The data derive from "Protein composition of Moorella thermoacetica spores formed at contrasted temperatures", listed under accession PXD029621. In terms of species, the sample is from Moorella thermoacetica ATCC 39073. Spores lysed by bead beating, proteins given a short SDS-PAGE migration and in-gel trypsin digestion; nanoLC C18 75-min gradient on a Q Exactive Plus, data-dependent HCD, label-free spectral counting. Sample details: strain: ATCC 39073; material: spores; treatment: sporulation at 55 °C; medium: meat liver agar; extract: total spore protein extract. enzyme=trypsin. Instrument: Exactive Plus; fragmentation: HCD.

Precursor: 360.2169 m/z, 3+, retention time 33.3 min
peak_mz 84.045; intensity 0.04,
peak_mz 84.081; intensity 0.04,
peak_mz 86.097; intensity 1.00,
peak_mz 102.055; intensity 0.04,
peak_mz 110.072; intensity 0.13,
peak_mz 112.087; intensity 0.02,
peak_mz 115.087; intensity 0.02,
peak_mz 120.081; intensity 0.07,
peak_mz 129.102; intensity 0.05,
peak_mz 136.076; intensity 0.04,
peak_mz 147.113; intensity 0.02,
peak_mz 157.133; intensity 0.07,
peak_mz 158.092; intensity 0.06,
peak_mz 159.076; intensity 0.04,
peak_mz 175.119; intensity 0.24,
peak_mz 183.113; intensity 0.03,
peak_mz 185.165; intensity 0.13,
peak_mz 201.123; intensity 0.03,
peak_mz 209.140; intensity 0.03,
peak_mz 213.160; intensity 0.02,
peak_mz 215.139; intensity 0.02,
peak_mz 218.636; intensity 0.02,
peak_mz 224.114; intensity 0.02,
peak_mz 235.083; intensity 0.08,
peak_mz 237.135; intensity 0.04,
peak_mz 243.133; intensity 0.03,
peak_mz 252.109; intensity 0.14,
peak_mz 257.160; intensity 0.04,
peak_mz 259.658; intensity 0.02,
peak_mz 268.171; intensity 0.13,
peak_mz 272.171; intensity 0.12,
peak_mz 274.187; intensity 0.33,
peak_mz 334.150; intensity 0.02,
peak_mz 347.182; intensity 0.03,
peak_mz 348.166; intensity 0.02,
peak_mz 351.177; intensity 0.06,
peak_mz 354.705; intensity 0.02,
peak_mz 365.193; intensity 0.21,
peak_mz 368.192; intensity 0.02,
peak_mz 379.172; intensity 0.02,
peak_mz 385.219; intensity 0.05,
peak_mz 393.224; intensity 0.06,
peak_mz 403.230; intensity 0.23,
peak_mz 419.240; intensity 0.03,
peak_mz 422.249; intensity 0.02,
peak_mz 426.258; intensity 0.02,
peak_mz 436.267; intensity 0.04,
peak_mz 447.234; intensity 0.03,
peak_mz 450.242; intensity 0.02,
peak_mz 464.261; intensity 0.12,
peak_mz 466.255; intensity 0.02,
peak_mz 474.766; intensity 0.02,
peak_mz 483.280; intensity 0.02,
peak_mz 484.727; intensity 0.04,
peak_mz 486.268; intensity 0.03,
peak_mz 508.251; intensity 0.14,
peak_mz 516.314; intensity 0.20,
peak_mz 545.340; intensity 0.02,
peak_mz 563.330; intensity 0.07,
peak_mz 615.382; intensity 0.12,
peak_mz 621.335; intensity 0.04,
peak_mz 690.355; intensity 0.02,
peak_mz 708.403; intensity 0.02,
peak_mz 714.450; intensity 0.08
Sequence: LNHVVLEVR
Chance of being right: 99%
Mass error: -0.6 ppm
Matched intensity: 73%
Residues whose order the peaks leave open: none
Peak identities:
y1 175.119
y2 274.187
y3 403.230
y4 516.314
y5 615.382
y6 714.450
y7 2+ 426.258
y8 2+ 483.280
b3 365.193
b4 464.261
b5 563.330
y1-NH3 158.092
y2-NH3 257.160
y3-H2O 385.219
y8-NH3 2+ 474.766
b3-H2O 347.182
b3-NH3 348.166
b4-NH3 447.234
a4 436.267
int(VL-CO) 185.165
int(HV-CO) 209.140
int(VL) 213.160
int(LE-CO) 215.139
int(NH-CO) 224.114
int(HV) 237.135
int(LE) 243.133
int(NH) 252.109
int(NHV) 351.177
immonium E-H2O 84.045
immonium L/I 86.097
immonium E 102.055
immonium H 110.072
immonium R-NH3 112.087